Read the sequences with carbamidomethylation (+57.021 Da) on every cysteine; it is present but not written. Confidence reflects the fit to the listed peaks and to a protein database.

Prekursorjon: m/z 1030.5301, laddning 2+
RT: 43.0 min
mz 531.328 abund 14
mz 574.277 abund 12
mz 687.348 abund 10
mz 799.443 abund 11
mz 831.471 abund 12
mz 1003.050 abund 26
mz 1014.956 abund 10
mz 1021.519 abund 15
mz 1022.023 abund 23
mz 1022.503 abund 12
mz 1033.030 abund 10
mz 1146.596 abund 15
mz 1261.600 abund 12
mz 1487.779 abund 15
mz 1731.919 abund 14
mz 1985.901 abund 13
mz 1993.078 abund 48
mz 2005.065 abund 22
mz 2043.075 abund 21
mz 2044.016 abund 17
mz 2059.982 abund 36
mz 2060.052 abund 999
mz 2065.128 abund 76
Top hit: EAQIMLLDWEKGDEKVR
Confidence: 0.90
Other candidates: none close
Molecular formula: C90H146N24O29S; Precursor mass error: +2.3 ppm; Explained intensity: 77%; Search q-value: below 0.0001; Protein: Arginine--tRNA ligase (argS, A0A3M7L5K2); Protein positions: 227-243; Taxon: Chryseobacterium nematophagum; Observed mass: 2059.046 Da
Ions assigned:
m/z 531.328: y(4)
m/z 831.471: y(7)
m/z 1146.596: y(9)
m/z 1487.779: y(12)
m/z 1731.919: y(14)
m/z 799.443: b(7)
m/z 1021.519: p-H2O^2
m/z 1022.023: p-NH3^2
m/z 2060.052: p

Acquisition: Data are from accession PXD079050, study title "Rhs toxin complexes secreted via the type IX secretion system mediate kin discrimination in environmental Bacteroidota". The biological source of the sample is Chryseobacterium nematophagum. Conditions of this sample: material: culture supernatant (secreted proteins); time: overnight culture; extract: TCA precipitation. Proteins were proteolysed with trypsin. What were the spectra measured on? timsTOF HT.